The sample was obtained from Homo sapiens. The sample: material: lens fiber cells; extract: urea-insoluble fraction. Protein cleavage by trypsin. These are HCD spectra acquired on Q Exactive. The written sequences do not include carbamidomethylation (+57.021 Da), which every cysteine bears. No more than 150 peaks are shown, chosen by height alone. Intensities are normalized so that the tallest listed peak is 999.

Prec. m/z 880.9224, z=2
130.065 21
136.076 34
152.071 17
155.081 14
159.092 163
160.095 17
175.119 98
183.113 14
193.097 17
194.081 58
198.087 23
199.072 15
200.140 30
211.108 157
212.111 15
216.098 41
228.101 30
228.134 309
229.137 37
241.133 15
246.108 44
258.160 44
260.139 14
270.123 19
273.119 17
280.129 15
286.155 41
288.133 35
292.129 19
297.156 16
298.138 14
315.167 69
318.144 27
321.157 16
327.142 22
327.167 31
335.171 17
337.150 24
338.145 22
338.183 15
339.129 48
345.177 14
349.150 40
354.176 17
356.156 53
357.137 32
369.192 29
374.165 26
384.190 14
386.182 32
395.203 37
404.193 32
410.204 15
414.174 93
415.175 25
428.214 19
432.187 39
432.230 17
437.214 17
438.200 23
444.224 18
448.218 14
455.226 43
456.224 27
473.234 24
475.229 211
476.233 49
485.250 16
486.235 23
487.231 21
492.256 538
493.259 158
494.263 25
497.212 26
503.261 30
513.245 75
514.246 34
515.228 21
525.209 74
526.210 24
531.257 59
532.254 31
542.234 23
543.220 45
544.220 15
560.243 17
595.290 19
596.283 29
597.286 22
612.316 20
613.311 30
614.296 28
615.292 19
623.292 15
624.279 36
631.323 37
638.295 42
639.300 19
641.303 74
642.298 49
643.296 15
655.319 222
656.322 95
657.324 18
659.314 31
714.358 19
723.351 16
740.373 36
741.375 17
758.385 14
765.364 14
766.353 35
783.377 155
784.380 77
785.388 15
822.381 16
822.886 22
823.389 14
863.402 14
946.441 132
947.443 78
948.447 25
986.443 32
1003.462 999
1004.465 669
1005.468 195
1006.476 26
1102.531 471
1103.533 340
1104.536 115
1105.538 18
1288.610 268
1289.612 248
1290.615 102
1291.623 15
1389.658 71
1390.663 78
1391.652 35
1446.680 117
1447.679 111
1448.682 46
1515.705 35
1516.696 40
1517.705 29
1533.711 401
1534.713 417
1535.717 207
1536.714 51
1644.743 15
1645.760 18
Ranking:
1) VQSGTWVGYQYPGYR | high, 99%
Modifications: none; Formula: C82H113N21O23; Theoretical neutral mass: 1759.8318 Da; Backbone bonds with an ion: 13 of 14; Protein: Beta-crystallin B2 (CRYBB2, P43320); Taxon: Homo sapiens; Order not shown by the fragments: V1-Q2
Peak labels: 136.08 is imm Y | 155.08 is int. PG | 159.09 is imm W | 160.10 is imm W isotope | 175.12 is y1 | 198.09 is int. QS-H2O | 200.14 is a2 | 211.11 is b2-NH3 | 212.11 is b2-NH3 isotope | 216.10 is int. QS | 228.13 is b2 | 229.14 is b2 isotope | 246.11 is int. SGT | 258.16 is int. WV-CO | 260.14 is int. TW-CO | 270.12 is int. TW-H2O | 273.12 is int. QSG | 286.16 is int. WV | 288.13 is int. TW | 292.13 is int. YQ | 297.16 is b3-H2O | 298.14 is b3-NH3 | 315.17 is b3 | 318.14 is int. YPG | 321.16 is y2-NH3 | 338.18 is y2 | 349.15 is int. GYQ | 354.18 is b4-H2O | 374.17 is int. QSGT | 395.20 is y3 | 432.19 is int. SGTW | 444.22 is int. GTWV | 448.22 is int. VGYQ | 455.23 is b5-H2O | 473.23 is b5 | 475.23 is y4-NH3 | 476.23 is y4-NH3 isotope | 492.26 is y4 | 493.26 is y4 isotope | 494.26 is y4 2nd isotope | 631.32 is a6 | 638.30 is y5-NH3 | 639.30 is y5-NH3 isotope | 641.30 is b6-H2O | 655.32 is y5 | 656.32 is y5 isotope | 657.32 is y5 2nd isotope | 659.31 is b6 | 740.37 is b7-H2O | 741.38 is b7-H2O isotope | 758.39 is b7 | 766.35 is y6-NH3 | 783.38 is y6 | 784.38 is y6 isotope | 785.39 is y6 2nd isotope | 822.38 is y14-H2O²⁺ | 822.89 is y14-H2O²⁺ isotope | 823.39 is y14-H2O²⁺ 2nd isotope | 946.44 is y7 | 947.44 is y7 isotope | 948.45 is y7 2nd isotope | 986.44 is y8-NH3 | 1003.46 is y8 | 1004.47 is y8 isotope | 1005.47 is y8 2nd isotope | 1006.48 is y8 3rd isotope | 1102.53 is y9 | 1103.53 is y9 isotope | 1104.54 is y9 2nd isotope | 1105.54 is y9 3rd isotope | 1288.61 is y10 | 1289.61 is y10 isotope | 1290.62 is y10 2nd isotope | 1291.62 is y10 3rd isotope | 1389.66 is y11 | 1390.66 is y11 isotope | 1446.68 is y12 | 1447.68 is y12 isotope | 1448.68 is y12 2nd isotope | 1515.71 is y13-H2O | 1516.70 is y13-NH3 | 1517.71 is y13-NH3 isotope | 1533.71 is y13 | 1534.71 is y13 isotope | 1535.72 is y13 2nd isotope | 1536.71 is y13 3rd isotope | 1644.74 is y14-NH3